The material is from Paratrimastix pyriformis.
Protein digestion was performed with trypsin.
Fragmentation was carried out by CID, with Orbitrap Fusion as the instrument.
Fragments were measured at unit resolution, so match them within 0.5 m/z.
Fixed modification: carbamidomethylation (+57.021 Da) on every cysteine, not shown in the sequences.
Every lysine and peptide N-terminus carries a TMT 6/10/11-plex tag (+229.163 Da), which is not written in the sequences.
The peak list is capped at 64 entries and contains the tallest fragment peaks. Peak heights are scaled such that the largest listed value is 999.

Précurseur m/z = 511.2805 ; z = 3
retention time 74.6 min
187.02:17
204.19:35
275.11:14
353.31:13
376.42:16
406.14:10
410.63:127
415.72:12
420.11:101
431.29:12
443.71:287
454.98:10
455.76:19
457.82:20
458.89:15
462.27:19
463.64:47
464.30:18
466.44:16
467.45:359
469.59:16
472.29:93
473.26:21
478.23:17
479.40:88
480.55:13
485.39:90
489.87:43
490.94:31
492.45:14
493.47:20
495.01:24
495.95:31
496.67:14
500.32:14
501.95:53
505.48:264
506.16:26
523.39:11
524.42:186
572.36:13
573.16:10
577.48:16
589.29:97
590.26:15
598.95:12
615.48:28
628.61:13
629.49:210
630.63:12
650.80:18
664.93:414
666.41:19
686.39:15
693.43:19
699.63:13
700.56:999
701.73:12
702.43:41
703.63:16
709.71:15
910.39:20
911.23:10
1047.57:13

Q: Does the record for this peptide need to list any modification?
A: No, none.

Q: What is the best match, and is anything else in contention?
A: VMELHAHPLAAN - 99%

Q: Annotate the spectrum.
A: y2 204.19 | b9^3 or b5^2 420.11 | b10^3 443.71 | b11^3 467.45 | y9^2 472.29 | y5 485.39 | precursor-H2O^3 505.48 | b7^2 524.42 | b3 589.29 | b3 isotope 590.26 | b9^2 629.49 | b10^2 664.93 | b11^2 700.56 | b4 702.43 | b6 910.39 | b6 isotope 911.23

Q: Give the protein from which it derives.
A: Coronin (PAPYR_8225, A0ABQ8UB24), residues 177 to 188.

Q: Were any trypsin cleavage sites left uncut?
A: There are none.